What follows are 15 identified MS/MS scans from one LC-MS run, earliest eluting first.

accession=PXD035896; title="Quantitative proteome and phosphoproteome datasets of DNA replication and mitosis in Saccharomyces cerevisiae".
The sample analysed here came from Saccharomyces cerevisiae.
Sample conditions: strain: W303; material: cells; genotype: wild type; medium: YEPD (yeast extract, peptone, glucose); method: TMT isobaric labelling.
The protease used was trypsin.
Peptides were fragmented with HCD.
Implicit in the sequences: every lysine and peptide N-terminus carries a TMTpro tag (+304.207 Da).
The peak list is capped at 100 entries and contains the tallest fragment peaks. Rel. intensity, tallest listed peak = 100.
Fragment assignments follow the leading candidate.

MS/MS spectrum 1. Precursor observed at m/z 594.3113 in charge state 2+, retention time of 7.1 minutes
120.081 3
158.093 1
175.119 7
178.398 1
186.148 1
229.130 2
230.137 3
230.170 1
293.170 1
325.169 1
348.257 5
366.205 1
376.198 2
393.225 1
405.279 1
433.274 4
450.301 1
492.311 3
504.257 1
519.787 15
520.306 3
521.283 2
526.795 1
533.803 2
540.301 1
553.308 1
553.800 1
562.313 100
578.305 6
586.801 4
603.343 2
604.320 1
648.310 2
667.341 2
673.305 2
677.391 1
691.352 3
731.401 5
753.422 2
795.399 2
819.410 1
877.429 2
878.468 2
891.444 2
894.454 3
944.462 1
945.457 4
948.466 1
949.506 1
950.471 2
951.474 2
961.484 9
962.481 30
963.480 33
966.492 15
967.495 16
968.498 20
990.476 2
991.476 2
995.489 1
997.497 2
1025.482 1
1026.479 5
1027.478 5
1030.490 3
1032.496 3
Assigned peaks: 175.119: y1 +R | 393.225: y3 +FA | 521.283: y4 +Q | 433.274: b1 +Q | 520.306: b2 +S | 667.341: b3 +M[Oxidation] | 795.399: b4 +Q | 158.093: y1-NH3 | 229.130: y2-NH3 | 376.198: y3-NH3 | 504.257: y4-NH3 | 604.320: y5-CH4SO | 691.352: y6-CH4SO | 603.343: b3-CH4SO | 731.401: b4-CH4SO | 878.468: b5-CH4SO | 949.506: b6-CH4SO | 995.489: b6-H2O | 405.279: a1 | 492.311: a2 | 562.313: prec-CH4SO++ | 120.081: imm. F
Putative IDs: {"QSM[Oxidation]QFAR": "90%"}
Precursor error: -0.7 ppm
Intensity explained: 41%
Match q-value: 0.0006

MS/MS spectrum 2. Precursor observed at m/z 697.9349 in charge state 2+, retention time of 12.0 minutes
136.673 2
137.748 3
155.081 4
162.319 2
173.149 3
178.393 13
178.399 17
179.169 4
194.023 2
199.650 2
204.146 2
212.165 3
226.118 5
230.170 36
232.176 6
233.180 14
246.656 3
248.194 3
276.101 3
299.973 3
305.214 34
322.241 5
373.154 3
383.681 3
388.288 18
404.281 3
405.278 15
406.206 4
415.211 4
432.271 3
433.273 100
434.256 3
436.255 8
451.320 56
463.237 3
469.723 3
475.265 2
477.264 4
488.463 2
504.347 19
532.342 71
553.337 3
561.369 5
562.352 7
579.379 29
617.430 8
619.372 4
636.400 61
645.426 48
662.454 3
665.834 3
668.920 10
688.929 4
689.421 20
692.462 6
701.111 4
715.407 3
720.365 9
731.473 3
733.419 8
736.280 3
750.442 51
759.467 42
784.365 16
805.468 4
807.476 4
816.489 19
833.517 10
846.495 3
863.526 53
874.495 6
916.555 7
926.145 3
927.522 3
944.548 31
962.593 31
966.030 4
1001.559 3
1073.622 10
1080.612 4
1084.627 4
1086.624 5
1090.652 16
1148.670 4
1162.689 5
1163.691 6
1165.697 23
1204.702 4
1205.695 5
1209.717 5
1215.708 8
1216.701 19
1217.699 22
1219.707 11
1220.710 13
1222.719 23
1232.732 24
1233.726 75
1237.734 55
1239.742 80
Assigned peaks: 451.320: y1 +K | 579.379: y2 +Q | 636.400: y3 +G | 750.442: y4 +N | 863.526: y5 +L | 432.271: y5++ | 962.593: y6 +V | 433.273: b1 +Q | 532.342: b2 +V | 645.426: b3 +L | 759.467: b4 +N | 816.489: b5 +G | 944.548: b6 +Q | 561.369: y2-H2O | 562.352: y2-NH3 | 619.372: y3-NH3 | 733.419: y4-NH3 | 846.495: y5-NH3 | 927.522: b6-NH3 | 405.278: a1 | 504.347: a2 | 617.430: a3 | 731.473: a4 | 916.555: a6 | 688.929: prec-H2O++ | 689.421: prec-NH3++ | 305.214: intact tag
Putative IDs: {"QVLNGQK": "99%"}
Precursor error: +1.0 ppm
Intensity explained: 51%
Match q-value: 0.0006

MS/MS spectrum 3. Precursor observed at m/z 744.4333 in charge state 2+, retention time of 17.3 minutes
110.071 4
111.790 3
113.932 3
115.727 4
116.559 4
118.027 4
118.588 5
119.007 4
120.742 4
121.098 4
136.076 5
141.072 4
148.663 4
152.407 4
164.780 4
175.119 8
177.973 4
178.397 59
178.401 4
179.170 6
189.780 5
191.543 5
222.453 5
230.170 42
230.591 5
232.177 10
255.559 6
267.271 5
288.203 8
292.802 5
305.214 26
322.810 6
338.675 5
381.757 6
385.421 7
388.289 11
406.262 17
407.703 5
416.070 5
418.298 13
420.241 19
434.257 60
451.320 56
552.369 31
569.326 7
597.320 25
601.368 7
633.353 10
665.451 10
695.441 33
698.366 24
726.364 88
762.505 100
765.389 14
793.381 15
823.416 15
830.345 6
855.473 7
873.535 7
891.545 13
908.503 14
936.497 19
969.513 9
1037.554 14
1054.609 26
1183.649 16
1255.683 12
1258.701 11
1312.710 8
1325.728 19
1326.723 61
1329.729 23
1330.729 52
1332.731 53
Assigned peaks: 451.320: y1 +K | 552.369: y2 +T | 665.451: y3 +L | 762.505: y4 +P | 381.757: y4++ | 891.545: y5 +E | 1054.609: y6 +Y | 434.257: b1 +E | 597.320: b2 +Y | 726.364: b3 +E | 823.416: b4 +P | 936.497: b5 +L | 1037.554: b6 +T | 873.535: y5-H2O | 406.262: a1 | 569.326: a2 | 698.366: a3 | 908.503: a5 | 136.076: imm. Y | 305.214: intact tag
Putative IDs: {"EYEPLTK": "99%"}
Precursor error: -0.5 ppm
Intensity explained: 46%
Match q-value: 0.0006

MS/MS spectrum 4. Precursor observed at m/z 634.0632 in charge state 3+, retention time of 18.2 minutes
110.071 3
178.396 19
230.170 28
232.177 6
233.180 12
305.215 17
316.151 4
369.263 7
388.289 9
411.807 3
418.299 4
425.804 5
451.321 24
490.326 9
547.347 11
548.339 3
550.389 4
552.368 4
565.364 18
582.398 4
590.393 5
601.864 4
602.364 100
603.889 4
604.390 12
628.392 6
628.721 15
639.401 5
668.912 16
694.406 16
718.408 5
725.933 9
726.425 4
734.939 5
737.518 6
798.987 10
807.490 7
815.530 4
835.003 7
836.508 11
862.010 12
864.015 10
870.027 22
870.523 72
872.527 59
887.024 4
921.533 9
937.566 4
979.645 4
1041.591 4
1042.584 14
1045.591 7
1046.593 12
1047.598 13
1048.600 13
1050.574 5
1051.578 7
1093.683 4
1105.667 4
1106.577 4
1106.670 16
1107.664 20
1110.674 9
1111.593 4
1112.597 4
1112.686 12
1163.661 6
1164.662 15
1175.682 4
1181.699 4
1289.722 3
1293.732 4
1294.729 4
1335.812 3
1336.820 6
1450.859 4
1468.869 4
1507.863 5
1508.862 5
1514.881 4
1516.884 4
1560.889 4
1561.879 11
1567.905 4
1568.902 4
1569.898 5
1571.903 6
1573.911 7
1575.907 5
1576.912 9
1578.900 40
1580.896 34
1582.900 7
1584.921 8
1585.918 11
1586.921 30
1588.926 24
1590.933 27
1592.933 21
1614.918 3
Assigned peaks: 451.321: y1 +K | 565.364: y2 +N | 694.406: y3 +E | 807.490: y4 +L | 921.533: y5 +N | 1050.574: y6 +E | 1163.661: y7 +L | 737.518: b1 +K | 369.263: b1++ | 425.804: b2++ +L | 979.645: b3 +E | 490.326: b3++ | 1093.683: b4 +N | 547.347: b4++ | 603.889: b5++ +L | 1335.812: b6 +E | 548.339: y2-NH3 | 628.392: prec-NH3+++ | 305.215: intact tag | 1051.578: y6 isotope
Putative IDs: {"KLENLENK": "90%"}
Precursor error: +3.5 ppm
Intensity explained: 15%
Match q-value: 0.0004

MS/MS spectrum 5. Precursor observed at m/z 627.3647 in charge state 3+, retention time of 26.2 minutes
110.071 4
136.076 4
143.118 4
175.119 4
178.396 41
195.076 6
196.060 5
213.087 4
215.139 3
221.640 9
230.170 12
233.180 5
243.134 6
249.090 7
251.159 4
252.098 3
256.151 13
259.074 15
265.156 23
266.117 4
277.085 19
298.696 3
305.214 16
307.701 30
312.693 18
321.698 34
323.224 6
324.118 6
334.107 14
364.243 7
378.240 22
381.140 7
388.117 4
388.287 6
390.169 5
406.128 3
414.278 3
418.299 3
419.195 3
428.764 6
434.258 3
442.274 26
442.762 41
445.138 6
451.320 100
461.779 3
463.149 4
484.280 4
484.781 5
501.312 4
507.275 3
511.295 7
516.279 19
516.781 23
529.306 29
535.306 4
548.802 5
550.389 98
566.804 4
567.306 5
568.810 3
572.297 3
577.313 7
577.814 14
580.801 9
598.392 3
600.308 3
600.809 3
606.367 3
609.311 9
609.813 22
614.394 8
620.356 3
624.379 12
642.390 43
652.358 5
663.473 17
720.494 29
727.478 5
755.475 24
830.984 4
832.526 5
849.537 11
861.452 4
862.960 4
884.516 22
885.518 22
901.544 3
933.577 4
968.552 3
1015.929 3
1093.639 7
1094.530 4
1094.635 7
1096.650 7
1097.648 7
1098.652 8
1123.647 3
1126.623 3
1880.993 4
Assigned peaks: 451.320: y1 +K | 550.389: y2 +V | 663.473: y3 +I | 720.494: y4 +G | 849.537: y5 +E | 442.274: b1 +H | 221.640: b1++ | 529.306: b2 +S | 265.156: b2++ | 642.390: b3 +L | 321.698: b3++ | 755.475: b4 +L | 378.240: b4++ | 884.516: b5 +E | 442.762: b5++ | 516.279: b6++ +M[Oxidation] | 580.801: b7++ +E | 609.311: b8++ +G | 511.295: b2-H2O | 256.151: b2-H2O++ | 624.379: b3-H2O | 312.693: b3-H2O++ | 507.275: b6-H2O++ | 600.308: b8-H2O++ | 414.278: a1 | 501.312: a2 | 614.394: a3 | 727.478: a4 | 215.139: internal-LE-CO | 243.134: internal-LE | 249.090: internal-EM[Oxidation]-CO | 259.074: internal-EM[Oxidation]-H2O | 277.085: internal-EM[Oxidation] | 334.107: internal-M[Oxidation]EG | 388.117: internal-EM[Oxidation]E-H2O | 390.169: internal-LEM[Oxidation] | 406.128: internal-EM[Oxidation]E | 463.149: internal-EM[Oxidation]EG | 110.071: imm. H | 305.214: intact tag | 516.781: b6++ isotope | 600.809: b8-H2O++ isotope | 885.518: b5 isotope
Putative IDs: {"HSLLEM[Oxidation]EGIVK": "99%"}
Precursor error: -0.6 ppm
Intensity explained: 69%
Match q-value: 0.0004

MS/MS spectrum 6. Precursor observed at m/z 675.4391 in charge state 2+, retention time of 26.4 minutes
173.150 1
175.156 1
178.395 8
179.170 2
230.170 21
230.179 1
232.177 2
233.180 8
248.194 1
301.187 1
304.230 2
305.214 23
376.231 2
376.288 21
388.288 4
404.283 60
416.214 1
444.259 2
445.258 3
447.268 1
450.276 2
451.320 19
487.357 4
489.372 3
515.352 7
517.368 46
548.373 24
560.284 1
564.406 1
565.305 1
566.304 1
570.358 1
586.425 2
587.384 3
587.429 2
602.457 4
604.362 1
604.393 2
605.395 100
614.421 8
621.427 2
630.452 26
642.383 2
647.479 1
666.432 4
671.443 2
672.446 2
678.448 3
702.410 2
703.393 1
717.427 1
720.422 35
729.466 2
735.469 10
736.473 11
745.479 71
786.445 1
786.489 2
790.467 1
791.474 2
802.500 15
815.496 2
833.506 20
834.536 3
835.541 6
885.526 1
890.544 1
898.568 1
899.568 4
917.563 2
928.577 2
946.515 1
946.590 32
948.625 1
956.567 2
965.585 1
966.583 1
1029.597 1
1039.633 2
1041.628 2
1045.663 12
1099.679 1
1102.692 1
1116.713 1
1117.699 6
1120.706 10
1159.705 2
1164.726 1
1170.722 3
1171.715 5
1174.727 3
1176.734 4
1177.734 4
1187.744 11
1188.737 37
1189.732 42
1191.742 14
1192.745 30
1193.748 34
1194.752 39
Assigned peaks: 451.320: y1 +K | 548.373: y2 +P | 605.395: y3 +G | 720.422: y4 +D | 833.506: y5 +I | 946.590: y6 +L | 404.283: b1 +V | 517.368: b2 +L | 630.452: b3 +I | 745.479: b4 +D | 802.500: b5 +G | 587.384: y3-H2O | 702.410: y4-H2O | 703.393: y4-NH3 | 815.496: y5-H2O | 928.577: y6-H2O | 376.288: a1 | 489.372: a2 | 602.457: a3 | 666.432: prec-H2O++ | 305.214: intact tag
Putative IDs: {"VLIDGPK": "99%"}
Precursor error: +4.5 ppm
Intensity explained: 55%
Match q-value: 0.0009

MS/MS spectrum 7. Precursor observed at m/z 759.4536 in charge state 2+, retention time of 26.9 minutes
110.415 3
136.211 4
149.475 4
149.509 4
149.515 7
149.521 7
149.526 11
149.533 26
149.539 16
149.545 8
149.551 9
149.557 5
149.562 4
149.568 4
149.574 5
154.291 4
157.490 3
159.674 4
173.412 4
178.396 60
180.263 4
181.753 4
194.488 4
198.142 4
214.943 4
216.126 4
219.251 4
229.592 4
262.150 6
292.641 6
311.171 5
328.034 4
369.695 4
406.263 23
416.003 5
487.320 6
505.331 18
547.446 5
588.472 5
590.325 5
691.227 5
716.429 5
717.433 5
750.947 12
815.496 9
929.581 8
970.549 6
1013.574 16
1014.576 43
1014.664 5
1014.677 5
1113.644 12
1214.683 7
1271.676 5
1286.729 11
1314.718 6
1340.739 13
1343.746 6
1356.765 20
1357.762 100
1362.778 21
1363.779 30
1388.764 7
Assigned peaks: 262.150: y2 +SR | 590.325: y6 | 1013.574: y10 | 406.263: b1 +T | 505.331: b2 +V | 716.429: b4 +PN | 815.496: b5 +V | 487.320: b2-H2O | 750.947: prec-NH3++
Putative IDs: {"TVPNVIIGGTSR": "90%"}
Precursor error: +1.9 ppm
Intensity explained: 15%
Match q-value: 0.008

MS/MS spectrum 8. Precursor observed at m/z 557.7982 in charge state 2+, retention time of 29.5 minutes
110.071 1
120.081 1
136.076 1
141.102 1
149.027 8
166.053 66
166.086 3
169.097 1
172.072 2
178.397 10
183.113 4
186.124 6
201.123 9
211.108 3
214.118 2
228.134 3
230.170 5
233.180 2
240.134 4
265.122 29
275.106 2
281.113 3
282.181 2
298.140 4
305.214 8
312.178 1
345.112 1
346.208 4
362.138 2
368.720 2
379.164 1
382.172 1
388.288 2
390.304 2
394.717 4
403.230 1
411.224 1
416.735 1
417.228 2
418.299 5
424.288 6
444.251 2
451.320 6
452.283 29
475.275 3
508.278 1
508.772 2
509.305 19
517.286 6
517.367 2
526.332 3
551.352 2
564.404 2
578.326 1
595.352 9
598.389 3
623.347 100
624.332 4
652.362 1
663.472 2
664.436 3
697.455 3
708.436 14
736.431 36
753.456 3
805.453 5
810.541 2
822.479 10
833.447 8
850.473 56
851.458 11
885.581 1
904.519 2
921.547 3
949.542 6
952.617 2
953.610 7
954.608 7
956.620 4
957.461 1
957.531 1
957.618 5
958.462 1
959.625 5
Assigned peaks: 166.053: y1 +M[Oxidation] | 265.122: y2 +V | 379.164: y3 +N | 452.283: b1 +F | 509.305: b2 +G | 623.347: b3 +N | 736.431: b4 +L | 850.473: b5 +N | 949.542: b6 +V | 201.123: y2-CH4SO | 362.138: y3-NH3 | 833.447: b5-NH3 | 424.288: a1 | 595.352: a3 | 708.436: a4 | 822.479: a5 | 921.547: a6 | 172.072: internal-GN | 186.124: internal-NV-CO | 214.118: internal-NV | 228.134: internal-NL | 120.081: imm. F | 305.214: intact tag
Putative IDs: {"FGNLNVM[Oxidation]": "99%"}
Precursor error: +0.5 ppm
Intensity explained: 70%
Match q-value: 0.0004

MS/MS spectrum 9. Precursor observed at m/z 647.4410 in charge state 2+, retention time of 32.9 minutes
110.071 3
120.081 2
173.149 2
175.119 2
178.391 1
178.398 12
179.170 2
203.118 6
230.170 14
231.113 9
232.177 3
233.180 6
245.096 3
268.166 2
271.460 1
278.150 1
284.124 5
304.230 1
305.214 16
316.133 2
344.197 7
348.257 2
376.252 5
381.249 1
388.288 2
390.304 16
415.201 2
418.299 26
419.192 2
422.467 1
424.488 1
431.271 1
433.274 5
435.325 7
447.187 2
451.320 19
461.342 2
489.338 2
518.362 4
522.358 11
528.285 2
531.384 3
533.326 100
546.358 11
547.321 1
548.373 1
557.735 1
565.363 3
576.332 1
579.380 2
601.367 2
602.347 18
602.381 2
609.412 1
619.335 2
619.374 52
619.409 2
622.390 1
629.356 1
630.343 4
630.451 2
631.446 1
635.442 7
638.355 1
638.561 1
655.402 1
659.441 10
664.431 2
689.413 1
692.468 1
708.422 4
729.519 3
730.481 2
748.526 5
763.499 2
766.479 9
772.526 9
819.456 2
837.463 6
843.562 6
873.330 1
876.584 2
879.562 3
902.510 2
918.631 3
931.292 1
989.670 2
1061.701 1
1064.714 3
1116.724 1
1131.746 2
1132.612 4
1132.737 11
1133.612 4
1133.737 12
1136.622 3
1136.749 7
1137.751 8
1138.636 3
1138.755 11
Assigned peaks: 451.320: y1 +K | 522.358: y2 +A | 635.442: y3 +I | 748.526: y4 +I | 918.631: y6 +GI | 376.252: b1 +A | 433.274: b2 +G | 546.358: b3 +I | 659.441: b4 +I | 772.526: b5 +I | 843.562: b6 +A | 348.257: a1 | 518.362: a3 | 631.446: a4 | 305.214: intact tag
Putative IDs: {"AGIIIAK": "95%"}
Precursor error: -0.2 ppm
Intensity explained: 20%
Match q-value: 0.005

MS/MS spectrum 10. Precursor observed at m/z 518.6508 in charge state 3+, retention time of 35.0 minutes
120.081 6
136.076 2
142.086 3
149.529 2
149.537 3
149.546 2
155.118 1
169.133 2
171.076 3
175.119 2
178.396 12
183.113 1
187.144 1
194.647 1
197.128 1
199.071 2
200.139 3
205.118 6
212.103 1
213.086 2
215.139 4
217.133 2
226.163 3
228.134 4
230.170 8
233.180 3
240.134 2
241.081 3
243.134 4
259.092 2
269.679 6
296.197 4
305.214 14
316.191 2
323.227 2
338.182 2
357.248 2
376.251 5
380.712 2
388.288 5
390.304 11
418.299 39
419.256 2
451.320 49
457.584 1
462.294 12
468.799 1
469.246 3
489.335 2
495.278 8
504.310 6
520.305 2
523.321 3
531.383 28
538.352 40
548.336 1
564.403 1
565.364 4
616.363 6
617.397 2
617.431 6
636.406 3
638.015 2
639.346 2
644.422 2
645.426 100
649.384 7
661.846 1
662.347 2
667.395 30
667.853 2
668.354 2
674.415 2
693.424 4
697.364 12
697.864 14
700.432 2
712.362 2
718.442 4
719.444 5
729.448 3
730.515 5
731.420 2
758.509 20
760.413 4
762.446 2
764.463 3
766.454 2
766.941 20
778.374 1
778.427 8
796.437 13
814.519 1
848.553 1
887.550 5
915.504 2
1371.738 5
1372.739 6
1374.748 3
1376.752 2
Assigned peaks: 451.320: y1 +K | 226.163: y1++ | 538.352: y2 +S | 269.679: y2++ | 667.395: y3 +E | 796.437: y4 +E | 418.299: b1 +I | 531.383: b2 +L | 645.426: b3 +N | 758.509: b4 +I | 887.550: b5 +E | 649.384: y3-H2O | 778.427: y4-H2O | 390.304: a1 | 617.431: a3 | 730.515: a4 | 200.139: internal-LN-CO | 215.139: internal-IE-CO | 228.134: internal-LN | 241.081: internal-EE-H2O | 243.134: internal-IE | 259.092: internal-EE | 305.214: intact tag
Putative IDs: {"ILNIEESK": "99%"}
Precursor error: -1.0 ppm
Intensity explained: 60%
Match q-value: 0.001

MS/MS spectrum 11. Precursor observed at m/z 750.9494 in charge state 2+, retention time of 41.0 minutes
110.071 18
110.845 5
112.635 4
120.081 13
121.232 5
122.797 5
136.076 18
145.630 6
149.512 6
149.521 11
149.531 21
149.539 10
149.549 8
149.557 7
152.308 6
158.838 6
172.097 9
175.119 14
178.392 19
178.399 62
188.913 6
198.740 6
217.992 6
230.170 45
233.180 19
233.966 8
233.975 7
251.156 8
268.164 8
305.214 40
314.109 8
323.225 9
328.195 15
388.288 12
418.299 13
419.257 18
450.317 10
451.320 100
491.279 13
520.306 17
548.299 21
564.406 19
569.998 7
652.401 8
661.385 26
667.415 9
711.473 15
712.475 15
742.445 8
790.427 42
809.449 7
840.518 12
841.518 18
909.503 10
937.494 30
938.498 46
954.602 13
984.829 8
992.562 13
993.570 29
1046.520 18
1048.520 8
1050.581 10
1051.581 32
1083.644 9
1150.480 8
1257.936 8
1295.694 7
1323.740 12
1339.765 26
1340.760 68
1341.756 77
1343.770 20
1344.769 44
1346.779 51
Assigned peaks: 451.320: y1 +K | 564.406: y2 +L | 711.473: y3 +F | 840.518: y4 +E | 419.257: b1 +N | 548.299: b2 +E | 661.385: b3 +L | 790.427: b4 +E | 937.494: b5 +F | 1050.581: b6 +L | 520.306: a2 | 909.503: a5 | 120.081: imm. F | 305.214: intact tag
Putative IDs: {"NELEFLK": "99%"}
Precursor error: -0.2 ppm
Intensity explained: 27%
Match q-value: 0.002

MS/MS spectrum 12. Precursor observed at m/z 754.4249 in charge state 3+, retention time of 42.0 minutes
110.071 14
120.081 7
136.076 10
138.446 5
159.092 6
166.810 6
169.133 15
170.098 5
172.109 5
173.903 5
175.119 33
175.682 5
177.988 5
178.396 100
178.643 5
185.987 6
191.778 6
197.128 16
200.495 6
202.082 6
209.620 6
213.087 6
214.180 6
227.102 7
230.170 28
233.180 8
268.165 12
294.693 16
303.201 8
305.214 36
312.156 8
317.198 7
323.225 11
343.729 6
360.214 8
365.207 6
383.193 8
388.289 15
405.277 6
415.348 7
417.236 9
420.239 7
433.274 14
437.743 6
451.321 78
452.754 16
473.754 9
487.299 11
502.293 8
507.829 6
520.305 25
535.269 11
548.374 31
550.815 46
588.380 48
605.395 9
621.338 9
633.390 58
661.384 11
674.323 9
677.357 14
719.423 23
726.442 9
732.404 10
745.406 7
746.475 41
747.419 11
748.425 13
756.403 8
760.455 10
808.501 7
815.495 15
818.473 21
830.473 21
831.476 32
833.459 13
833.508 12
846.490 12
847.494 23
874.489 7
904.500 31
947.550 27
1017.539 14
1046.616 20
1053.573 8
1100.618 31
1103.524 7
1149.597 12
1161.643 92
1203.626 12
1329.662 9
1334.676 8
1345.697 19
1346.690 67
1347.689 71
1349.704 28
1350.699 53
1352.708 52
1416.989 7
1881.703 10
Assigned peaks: 451.321: y1 +K | 588.380: y2 +H | 294.693: y2++ | 719.423: y3 +M | 360.214: y3++ | 833.459: y4 +N | 417.236: y4++ | 904.500: y5 +A | 452.754: y5++ | 502.293: y6++ +V | 1100.618: y7 +P | 550.815: y7++ | 433.274: b1 +Q | 520.305: b2 +S | 633.390: b3 +I | 746.475: b4 +L | 833.508: b5 +S | 947.550: b6 +N | 1046.616: b7 +V | 1161.643: b8 +D | 815.495: b5-H2O | 405.277: a1 | 605.395: a3 | 748.425: prec-H2O+++ | 268.165: internal-PVA | 312.156: internal-VDP | 383.193: internal-DPVA | 110.071: imm. H | 305.214: intact tag
Putative IDs: {"QSILSNVDPVANMHK": "99%"}
Precursor error: +1.5 ppm
Intensity explained: 41%
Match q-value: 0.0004

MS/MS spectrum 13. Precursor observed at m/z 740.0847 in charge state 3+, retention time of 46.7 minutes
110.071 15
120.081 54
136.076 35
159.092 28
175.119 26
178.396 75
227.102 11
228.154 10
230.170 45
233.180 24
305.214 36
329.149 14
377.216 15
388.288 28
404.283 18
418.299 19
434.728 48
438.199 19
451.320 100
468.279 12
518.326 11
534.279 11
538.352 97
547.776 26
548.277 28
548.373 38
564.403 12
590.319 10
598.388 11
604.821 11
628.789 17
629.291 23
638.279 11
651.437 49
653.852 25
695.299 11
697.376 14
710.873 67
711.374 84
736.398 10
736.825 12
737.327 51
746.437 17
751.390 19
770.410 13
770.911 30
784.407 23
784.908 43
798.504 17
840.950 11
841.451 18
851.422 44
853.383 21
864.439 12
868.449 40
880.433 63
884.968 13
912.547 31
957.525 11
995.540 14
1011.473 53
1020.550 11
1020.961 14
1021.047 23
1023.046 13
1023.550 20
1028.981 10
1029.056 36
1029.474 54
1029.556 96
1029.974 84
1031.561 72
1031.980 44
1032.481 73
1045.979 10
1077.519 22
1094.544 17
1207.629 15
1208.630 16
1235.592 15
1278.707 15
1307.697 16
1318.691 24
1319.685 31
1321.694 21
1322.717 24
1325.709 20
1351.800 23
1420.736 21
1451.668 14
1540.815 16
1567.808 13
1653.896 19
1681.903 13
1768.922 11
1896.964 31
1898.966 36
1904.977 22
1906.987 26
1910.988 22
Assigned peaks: 451.320: y1 +K | 538.352: y2 +S | 651.437: y3 +L | 798.504: y4 +F | 912.547: y5 +N | 468.279: b1 +Y | 377.216: b3++ +ER | 868.449: b4 +D | 434.728: b4++ | 1094.544: b6 +PE | 547.776: b6++ | 1207.629: b7 +L | 653.852: b8++ +V | 1420.736: b9 +N | 710.873: b9++ | 1567.808: b10 +F | 784.407: b10++ | 840.950: b11++ +L | 736.398: b3-NH3 | 851.422: b4-NH3 | 1077.519: b6-NH3 | 120.081: imm. F | 136.076: imm. Y | 305.214: intact tag | 548.277: b6++ isotope | 711.374: b9++ isotope | 784.908: b10++ isotope | 841.451: b11++ isotope | 1208.630: b7 isotope
Putative IDs: {"YERDPELVNFLSK": "99%"}
Precursor error: +1.4 ppm
Intensity explained: 36%
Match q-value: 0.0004

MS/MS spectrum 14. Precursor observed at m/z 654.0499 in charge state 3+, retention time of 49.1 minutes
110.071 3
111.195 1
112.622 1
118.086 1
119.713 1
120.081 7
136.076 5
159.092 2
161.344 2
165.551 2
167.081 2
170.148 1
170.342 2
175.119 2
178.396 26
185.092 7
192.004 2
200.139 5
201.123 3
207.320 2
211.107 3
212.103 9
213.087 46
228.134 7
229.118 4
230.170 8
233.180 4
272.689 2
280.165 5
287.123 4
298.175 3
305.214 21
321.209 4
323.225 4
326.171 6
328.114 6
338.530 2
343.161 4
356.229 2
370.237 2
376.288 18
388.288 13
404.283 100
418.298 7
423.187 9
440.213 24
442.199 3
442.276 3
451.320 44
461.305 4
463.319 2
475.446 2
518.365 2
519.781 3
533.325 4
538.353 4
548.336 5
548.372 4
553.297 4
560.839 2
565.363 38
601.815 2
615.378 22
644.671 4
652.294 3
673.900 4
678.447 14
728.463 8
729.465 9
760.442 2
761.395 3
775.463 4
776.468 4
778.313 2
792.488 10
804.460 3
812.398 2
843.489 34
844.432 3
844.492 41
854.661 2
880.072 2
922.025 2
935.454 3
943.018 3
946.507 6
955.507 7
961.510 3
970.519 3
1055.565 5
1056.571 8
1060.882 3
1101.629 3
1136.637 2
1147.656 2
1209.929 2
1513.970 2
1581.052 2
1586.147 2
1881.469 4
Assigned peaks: 451.320: y1 +K | 565.363: y2 +N | 678.447: y3 +L | 792.488: y4 +N | 404.283: b1 +V | 615.378: b3 +PN | 728.463: b4 +L | 843.489: b5 +D | 1055.565: b7 +PD | 548.336: y2-NH3 | 775.463: y4-NH3 | 376.288: a1 | 326.171: internal-LDP | 328.114: internal-DPD | 343.161: internal-NLD | 440.213: internal-PNLD | 553.297: internal-PDLNL | 652.294: internal-PNLDPD | 305.214: intact tag
Putative IDs: {"VPNLDPDLNLNK": "99%"}
Precursor error: -0.4 ppm
Intensity explained: 48%
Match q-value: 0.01

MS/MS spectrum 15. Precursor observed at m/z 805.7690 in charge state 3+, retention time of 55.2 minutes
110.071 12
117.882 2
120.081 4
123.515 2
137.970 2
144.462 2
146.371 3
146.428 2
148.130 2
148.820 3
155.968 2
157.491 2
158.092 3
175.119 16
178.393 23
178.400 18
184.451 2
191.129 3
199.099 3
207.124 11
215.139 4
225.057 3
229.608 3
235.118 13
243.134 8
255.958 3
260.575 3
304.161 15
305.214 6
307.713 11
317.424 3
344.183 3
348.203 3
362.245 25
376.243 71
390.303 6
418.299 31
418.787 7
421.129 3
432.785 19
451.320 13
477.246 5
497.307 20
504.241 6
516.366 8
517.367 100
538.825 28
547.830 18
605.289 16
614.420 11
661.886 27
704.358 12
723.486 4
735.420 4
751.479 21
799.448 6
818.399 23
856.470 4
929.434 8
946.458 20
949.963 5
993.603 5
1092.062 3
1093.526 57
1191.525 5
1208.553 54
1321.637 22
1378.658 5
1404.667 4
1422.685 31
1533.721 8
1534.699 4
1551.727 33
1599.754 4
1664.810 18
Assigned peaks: 175.119: y1 +R | 304.161: y2 +E | 504.241: y4 +AE | 605.289: y5 +T | 704.358: y6 +V | 818.399: y7 +N | 946.458: y8 +Q | 1093.526: y9 +F | 1208.553: y10 +D | 1321.637: y11 +L | 1422.685: y12 +T | 1551.727: y13 +E | 1664.810: y14 +L | 949.963: y16++ +PH | 418.299: b1 +L | 517.367: b2 +V | 614.420: b3 +P | 751.479: b4 +H | 376.243: b4++ | 432.785: b5++ +L | 993.603: b6 +E | 497.307: b6++ | 547.830: b7++ +T | 661.886: b9++ +LD | 735.420: b10++ +F | 799.448: b11++ +Q | 856.470: b12++ +N | 158.092: y1-NH3 | 929.434: y8-NH3 | 1191.525: y10-NH3 | 1404.667: y12-H2O | 1533.721: y13-H2O | 1534.699: y13-NH3 | 538.825: b7-H2O++ | 390.303: a1 | 723.486: a4 | 207.124: internal-PH-CO | 215.139: internal-TL | 235.118: internal-PH | 243.134: internal-LE | 344.183: internal-LET | 348.203: internal-PHL | 477.246: internal-PHLE | 110.071: imm. H | 120.081: imm. F | 305.214: intact tag
Putative IDs: {"LVPHLETLDFQNVTAEER": "99%"}
Precursor error: +3.5 ppm
Intensity explained: 83%
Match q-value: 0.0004